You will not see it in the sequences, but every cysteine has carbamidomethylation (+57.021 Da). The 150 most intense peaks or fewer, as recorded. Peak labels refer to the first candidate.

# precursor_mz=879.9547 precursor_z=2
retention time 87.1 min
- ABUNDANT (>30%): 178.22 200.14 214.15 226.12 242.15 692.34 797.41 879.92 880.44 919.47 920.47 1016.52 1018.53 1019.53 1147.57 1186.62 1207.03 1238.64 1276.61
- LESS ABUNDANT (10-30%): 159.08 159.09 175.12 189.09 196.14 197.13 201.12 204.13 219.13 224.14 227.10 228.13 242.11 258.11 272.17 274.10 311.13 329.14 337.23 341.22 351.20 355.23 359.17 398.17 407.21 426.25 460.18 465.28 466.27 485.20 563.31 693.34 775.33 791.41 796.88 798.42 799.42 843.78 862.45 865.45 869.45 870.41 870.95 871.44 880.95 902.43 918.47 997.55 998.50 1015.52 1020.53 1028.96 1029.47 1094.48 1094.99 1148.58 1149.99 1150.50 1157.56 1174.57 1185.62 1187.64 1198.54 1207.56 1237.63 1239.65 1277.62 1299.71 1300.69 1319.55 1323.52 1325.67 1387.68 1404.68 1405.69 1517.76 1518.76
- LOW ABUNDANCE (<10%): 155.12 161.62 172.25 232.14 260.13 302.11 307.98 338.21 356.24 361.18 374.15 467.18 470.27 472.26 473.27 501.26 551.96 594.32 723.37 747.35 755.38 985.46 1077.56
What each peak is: 175.12 (y1+), 407.21 (y3+), 692.34 (y6+), 791.41 (y7+), 862.45 (y8+), 919.47 (y9+), 1018.53 (y10+), 1147.57 (y11+), 1276.61 (y12+), 1404.68 (y13+), 1517.76 (y14+), 242.15 (b2+), 355.23 (b3+), 902.43 (y9-NH3+), 501.26 (y10-NH3++), 224.14 (b2-H2O+), 337.23 (b3-H2O+), 338.21 (b3-NH3+), 465.28 (b4-H2O+), 466.27 (b4-NH3+), 594.32 (b5-H2O+), 723.37 (b6-H2O+), 214.15 (a2+), 870.95 (precursor-H2O++), 871.44 (precursor-NH3++), 228.13 (int VGA), 356.24 (b3+ iso1), 693.34 (y6+ iso1), 920.47 (y9+ iso1), 1019.53 (y10+ iso1), 1020.53 (y10+ iso2), 1148.58 (y11+ iso1), 1277.62 (y12+ iso1), 1405.69 (y13+ iso1), 1518.76 (y14+ iso1)
Candidate peptides:
1) QLLQEEVGAVGVETMR: 0.99
PTMs: none
Molecular formula: C74H127N21O26S
Monoisotopic mass: 1757.8982 Da
Precursor error: -1.9 ppm
Backbone bonds with an ion: 11 of 15
Protein: Probable D-lactate dehydrogenase, mitochondrial (LDHD, Q86WU2)
Location: 474-489
Taxon: Homo sapiens
Order taken from the database: Q1-L2, G11-E13, T14-M15

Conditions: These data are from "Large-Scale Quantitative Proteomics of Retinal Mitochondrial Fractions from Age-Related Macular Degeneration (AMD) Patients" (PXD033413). The sample was sourced from Homo sapiens. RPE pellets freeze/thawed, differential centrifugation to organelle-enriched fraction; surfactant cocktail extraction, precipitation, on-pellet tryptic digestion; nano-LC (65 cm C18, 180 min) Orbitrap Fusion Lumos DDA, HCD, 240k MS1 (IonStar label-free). Sample details: material: retinal pigment epithelium, organelle-enriched fraction; clinical group: no AMD (Minnesota Grading System stage 1). Proteolytic enzyme: trypsin. The spectra were recorded on Orbitrap Fusion Lumos.